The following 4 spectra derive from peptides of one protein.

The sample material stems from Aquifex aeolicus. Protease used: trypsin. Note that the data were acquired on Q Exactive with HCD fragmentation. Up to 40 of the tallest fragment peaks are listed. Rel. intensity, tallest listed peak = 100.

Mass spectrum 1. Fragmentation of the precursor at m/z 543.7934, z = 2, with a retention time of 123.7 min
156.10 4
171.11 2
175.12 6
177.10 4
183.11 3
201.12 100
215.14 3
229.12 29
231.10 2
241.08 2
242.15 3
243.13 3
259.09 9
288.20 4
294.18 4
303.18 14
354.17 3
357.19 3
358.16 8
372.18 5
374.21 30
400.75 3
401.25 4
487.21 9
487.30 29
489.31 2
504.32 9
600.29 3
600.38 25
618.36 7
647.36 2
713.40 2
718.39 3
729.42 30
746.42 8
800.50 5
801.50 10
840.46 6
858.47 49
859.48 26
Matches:
#1 DIEELIAGAR, probability 99%
Ion assignments: {"175.12": "y1", "303.18": "y3", "374.21": "y4", "487.30": "y5", "600.38": "y6", "729.42": "y7", "858.47": "y8", "229.12": "b2", "358.16": "b3", "487.21": "b4", "600.29": "b5", "357.19": "y4-NH3", "840.46": "y8-H2O", "201.12": "a2", "215.14": "int. IE-CO", "231.10": "int. EE-CO", "241.08": "int. EE-H2O", "242.15": "int. IAG", "243.13": "int. IE", "259.09": "int. EE", "354.17": "int. IEE-H2O", "372.18": "int. IEE"}

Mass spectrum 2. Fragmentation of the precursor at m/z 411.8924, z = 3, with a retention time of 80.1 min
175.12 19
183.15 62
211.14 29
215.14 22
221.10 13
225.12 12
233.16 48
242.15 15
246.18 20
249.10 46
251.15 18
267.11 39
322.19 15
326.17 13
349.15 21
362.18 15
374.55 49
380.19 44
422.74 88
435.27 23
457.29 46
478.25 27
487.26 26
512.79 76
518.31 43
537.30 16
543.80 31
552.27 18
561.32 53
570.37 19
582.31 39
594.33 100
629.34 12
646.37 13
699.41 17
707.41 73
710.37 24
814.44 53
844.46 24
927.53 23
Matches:
#1 FLEHLGYQVK, probability 99%
Ion assignments: {"246.18": "y2", "537.30": "y4", "594.33": "y5", "707.41": "y6", "844.46": "y7", "422.74": "y7++", "487.26": "y8++", "543.80": "y9++", "478.25": "y8-H2O++", "233.16": "a2", "349.15": "int. GYQ", "362.18": "int. LEH-H2O", "380.19": "int. LEH"}
Probable second peptide in the scan: LPPLDELGRPK [z=3] - b2 211.14, y4 457.29, y5 570.37, y6 699.41, y7 814.44, y8 927.53

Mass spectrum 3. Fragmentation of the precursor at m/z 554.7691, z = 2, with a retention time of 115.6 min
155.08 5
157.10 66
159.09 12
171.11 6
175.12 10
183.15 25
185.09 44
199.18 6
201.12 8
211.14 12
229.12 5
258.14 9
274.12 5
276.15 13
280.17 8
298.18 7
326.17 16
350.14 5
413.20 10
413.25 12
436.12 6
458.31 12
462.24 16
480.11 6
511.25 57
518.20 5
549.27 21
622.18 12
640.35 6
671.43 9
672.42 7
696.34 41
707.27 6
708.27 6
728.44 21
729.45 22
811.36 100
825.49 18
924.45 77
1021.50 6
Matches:
#1 SPLDFSWEK, probability 99%
Ion assignments: {"276.15": "y2", "462.24": "y3", "549.27": "y4", "696.34": "y5", "811.36": "y6", "924.45": "y7", "1021.50": "y8", "511.25": "y8++", "185.09": "b2", "298.18": "b3", "413.20": "b4", "258.14": "y2-H2O", "280.17": "b3-H2O", "157.10": "a2", "183.15": "int. PL-CO", "201.12": "int. LD-CO", "211.14": "int. PL", "229.12": "int. LD", "274.12": "int. SW", "326.17": "int. PLD", "350.14": "int. DFS", "159.09": "imm W"}

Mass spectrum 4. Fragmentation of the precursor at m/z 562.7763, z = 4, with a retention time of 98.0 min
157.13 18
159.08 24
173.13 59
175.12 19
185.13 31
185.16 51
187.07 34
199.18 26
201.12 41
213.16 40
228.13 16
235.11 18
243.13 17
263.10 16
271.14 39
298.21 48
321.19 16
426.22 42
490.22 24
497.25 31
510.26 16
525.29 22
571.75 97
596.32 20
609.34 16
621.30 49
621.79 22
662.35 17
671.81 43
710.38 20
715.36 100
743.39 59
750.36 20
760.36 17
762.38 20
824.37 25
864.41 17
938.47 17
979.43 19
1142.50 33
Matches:
#1 VLIYTC[Carbamidomethyl]GVTVYDDSHVGHGR, probability 99%
Ion assignments: {"175.12": "y1", "426.22": "y4", "525.29": "y5", "662.35": "y6", "864.41": "y8", "979.43": "y9", "490.22": "y9++", "1142.50": "y10", "571.75": "y10++", "671.81": "y12++", "213.16": "b2", "185.16": "a2"}

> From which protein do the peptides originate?
Cysteine--tRNA ligase (cysS, O67163).

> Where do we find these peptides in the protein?
VLIYTCGVTVYDDSHVGHGR (24-43), FLEHLGYQVK (54-63), DIEELIAGAR (159-168), SPLDFSWEK (300-308).

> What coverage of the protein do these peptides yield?
10% coverage, from 49 of 495 residues.